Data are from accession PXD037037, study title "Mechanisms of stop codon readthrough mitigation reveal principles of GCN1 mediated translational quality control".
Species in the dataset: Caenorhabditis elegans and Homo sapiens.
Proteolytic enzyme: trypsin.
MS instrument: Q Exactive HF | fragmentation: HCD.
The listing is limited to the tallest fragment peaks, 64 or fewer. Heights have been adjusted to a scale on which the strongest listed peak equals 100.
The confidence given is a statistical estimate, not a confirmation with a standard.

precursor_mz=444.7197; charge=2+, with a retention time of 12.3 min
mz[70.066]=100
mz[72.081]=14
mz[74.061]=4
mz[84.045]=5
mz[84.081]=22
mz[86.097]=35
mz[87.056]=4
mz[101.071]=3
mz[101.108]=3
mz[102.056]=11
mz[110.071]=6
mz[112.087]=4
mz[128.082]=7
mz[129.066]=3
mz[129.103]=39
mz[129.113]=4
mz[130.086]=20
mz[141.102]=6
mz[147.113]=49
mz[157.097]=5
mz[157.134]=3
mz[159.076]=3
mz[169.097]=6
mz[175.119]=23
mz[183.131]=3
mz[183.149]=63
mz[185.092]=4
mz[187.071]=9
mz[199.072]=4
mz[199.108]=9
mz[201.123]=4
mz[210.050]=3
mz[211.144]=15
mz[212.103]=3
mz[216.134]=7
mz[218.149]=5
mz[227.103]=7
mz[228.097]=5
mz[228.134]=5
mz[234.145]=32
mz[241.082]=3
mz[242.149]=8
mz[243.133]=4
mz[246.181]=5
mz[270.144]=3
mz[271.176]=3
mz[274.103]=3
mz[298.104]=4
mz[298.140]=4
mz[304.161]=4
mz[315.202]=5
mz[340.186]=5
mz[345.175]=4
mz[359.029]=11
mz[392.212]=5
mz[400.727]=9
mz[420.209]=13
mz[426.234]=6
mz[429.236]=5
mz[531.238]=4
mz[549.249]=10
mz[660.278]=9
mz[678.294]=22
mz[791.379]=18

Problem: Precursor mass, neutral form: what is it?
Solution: In daltons, 887.425, from (m/z − 1.00728) × 2.

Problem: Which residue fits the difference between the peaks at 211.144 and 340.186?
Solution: The distance between the peaks is 129.042, which fits the residue mass of glutamate (E), 129.043.

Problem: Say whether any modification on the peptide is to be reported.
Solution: None to report.

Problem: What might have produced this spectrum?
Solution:
- PLEEGESK (99%)

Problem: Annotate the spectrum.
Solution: 70.066 (immonium P), 183.149 (a2), 147.113 (y1), 129.103 (y1-H2O), 86.097 (immonium L/I), 234.145 (y2), 84.081 (immonium K-NH3), 678.294 (y6), 130.086 (y1-NH3), 791.379 (y7), 211.144 (b2), 420.209 (y4), 102.056 (immonium E), 549.249 (y5), 187.071 (EG internal), 660.278 (y6-H2O), 216.134 (y2-H2O), 84.045 (immonium E-H2O), 340.186 (b3), 345.175 (y3-H2O), 531.238 (y5-H2O), 243.133 (LE internal), 101.108 (immonium K), 159.076 (EG-CO internal), 274.103 (GES internal)

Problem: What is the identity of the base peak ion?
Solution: m/z 70.066 is due to immonium P, that is, the immonium ion of proline.

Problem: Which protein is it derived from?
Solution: Fatty acid-binding protein homolog 2 (lbp-2, Q20224, Caenorhabditis elegans), residues 122 to 129.